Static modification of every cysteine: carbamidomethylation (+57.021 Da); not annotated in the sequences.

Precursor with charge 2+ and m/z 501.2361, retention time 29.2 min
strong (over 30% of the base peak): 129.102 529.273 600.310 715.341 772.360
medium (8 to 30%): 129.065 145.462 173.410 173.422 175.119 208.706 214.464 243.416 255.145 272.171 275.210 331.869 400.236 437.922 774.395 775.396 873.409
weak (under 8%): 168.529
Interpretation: GATGDAEQPR, 0.99
PTMs: none
Calculated mass: 1000.4574 Da
Explained intensity: 68%
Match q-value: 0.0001
Precursor neutral mass: 1000.458 Da
Order not shown by the fragments: G1-A2
Peaks accounted for: 129.065: b(2); 175.119: y(1); 255.145: y(2)-NH3; 272.171: y(2); 400.236: y(3); 529.273: y(4); 600.310: y(5); 715.341: y(6); 772.360: y(7); 873.409: y(8)

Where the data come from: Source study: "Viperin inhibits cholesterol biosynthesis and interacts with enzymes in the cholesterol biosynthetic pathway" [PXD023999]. In terms of species, the sample is from Homo sapiens. Sample conditions: strain: HEK293T; material: cells; genotype: 3x-FLAG-viperin overexpression; treatment: anti-FLAG pull-down; extract: anti-FLAG immunoprecipitation. Protein cleavage by trypsin. MS2 spectra: HCD, acquired on Orbitrap Fusion.